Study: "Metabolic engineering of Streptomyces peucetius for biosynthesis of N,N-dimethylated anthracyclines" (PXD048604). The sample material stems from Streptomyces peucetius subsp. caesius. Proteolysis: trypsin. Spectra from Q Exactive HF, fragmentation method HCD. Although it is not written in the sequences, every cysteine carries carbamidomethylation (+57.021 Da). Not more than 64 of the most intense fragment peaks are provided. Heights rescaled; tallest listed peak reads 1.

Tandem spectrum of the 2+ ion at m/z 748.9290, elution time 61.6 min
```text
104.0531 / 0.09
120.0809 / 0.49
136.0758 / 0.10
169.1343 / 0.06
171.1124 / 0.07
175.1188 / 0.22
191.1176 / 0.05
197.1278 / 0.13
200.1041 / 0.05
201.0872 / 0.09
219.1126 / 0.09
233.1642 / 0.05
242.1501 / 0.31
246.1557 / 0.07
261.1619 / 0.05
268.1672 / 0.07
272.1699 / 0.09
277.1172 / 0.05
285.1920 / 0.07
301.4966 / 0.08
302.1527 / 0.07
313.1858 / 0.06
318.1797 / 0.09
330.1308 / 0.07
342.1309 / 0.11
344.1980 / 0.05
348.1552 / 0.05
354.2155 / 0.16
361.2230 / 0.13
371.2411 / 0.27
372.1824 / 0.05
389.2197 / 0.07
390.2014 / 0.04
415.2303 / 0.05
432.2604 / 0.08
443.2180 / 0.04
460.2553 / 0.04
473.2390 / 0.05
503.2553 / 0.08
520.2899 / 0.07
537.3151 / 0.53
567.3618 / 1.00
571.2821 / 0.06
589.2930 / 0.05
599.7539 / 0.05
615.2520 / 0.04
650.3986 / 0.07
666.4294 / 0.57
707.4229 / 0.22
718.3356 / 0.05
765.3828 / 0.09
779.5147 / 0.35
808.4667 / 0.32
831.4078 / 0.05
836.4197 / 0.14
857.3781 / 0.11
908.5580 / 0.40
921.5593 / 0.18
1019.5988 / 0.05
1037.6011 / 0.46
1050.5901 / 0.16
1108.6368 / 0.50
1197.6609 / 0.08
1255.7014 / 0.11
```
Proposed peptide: AGLFAEEIVPVPVR, probability 99%
Modified residues: none | Formula: C70H113N17O19 | Calculated mass: 1495.8399 Da | Mass error: +2.4 ppm | Intensity explained: 63% | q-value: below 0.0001 | Neutral mass: 1495.843 Da | Residues whose order the peaks leave open: A1-L3, P10-V11, P12-V13
Peaks accounted for:
| m/z | ion |
|---|---|
| 120.08 | imm. F |
| 169.13 | internal-VP-CO |
| 175.12 | y1 |
| 191.12 | internal-FA-CO |
| 197.13 | internal-VP |
| 201.09 | internal-AE |
| 219.11 | internal-FA |
| 233.16 | internal-LF-CO |
| 242.15 | b3 |
| 261.16 | internal-LF |
| 318.18 | internal-GLF |
| 330.13 | internal-AEE |
| 348.16 | internal-FAE |
| 354.22 | y3-NH3 |
| 361.22 | a4 |
| 371.24 | y3 |
| 389.22 | b4 |
| 432.26 | a5 |
| 460.26 | b5 |
| 567.36 | y5 |
| 571.28 | b6-H2O |
| 589.29 | b6 |
| 666.43 | y6 |
| 718.34 | b7 |
| 779.51 | y7 |
| 908.56 | y8 |
| 1037.60 | y9 |
| 1108.64 | y10 |
| 1255.70 | y11 |
Probable co-eluting peptide: LGMFELTGLPPAPR (2+, m/z 749.91): b2 171.11, y2 272.17, b3 302.15, y5 537.32, y6 650.40, y7 707.42, y8 808.47, y10 1050.59, y11 1197.66